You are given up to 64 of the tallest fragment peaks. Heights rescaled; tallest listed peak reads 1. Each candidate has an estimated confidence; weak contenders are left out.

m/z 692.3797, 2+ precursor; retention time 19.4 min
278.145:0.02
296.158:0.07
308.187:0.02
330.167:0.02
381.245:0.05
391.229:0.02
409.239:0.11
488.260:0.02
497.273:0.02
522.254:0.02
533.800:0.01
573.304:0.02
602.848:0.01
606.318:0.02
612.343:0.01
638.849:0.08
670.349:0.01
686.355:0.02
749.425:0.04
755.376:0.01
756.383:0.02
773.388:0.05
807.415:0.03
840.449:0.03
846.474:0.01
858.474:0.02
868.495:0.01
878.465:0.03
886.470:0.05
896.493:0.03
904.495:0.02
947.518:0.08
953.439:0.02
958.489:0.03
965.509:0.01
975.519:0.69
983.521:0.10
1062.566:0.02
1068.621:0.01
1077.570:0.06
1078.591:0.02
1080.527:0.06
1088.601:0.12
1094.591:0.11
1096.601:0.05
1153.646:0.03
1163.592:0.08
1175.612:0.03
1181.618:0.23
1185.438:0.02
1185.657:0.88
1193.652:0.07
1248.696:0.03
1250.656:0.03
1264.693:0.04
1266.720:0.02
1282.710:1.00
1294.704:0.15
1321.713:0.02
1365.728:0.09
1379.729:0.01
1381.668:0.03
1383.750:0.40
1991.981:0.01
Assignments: 278.145 [b3-H2O], 296.158 [b3], 381.245 [a4], 391.229 [b4-H2O], 409.239 [b4], 488.260 [y9(2+)], 638.849 [b12-H2O(2+)], 686.355 [PARVDF internal], 878.465 [y8], 947.518 [b9], 958.489 [y9-NH3], 975.519 [y9], 1077.570 [b10-NH3], 1078.591 [b10-NH3 isotope], 1088.601 [y10], 1094.591 [b10], 1181.618 [b11], 1185.657 [y11], 1264.693 [y12-H2O], 1266.720 [a12], 1282.710 [y12], 1294.704 [b12], 1383.750 [parent]
Ranked matches:
* TPPLPARVDFSLA 0.99
Modified residues: none; Formula: C64H102N16O18; Calculated mass: 1382.7558 Da; Error: -7.9 ppm; Matched intensity: 77%; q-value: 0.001; Protein: Glial fibrillary acidic protein (Gfap, P47819); Protein's organism: Rattus norvegicus; Observed mass: 1382.745 Da

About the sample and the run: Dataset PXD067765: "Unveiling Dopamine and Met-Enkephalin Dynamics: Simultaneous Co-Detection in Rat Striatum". Species sampled: Rattus norvegicus. Released neuropeptides captured on C18 microbeads placed on striatal slices, eluted and analysed by nanoLC-nanoESI-TIMS-MS/MS on a Bruker timsTOF Pro 2. Recorded for this sample: material: striatal slice releasate; extract: C18 microbead capture. Note that the peptides were measured with no protease digestion. Instrument | timsTOF Pro 2.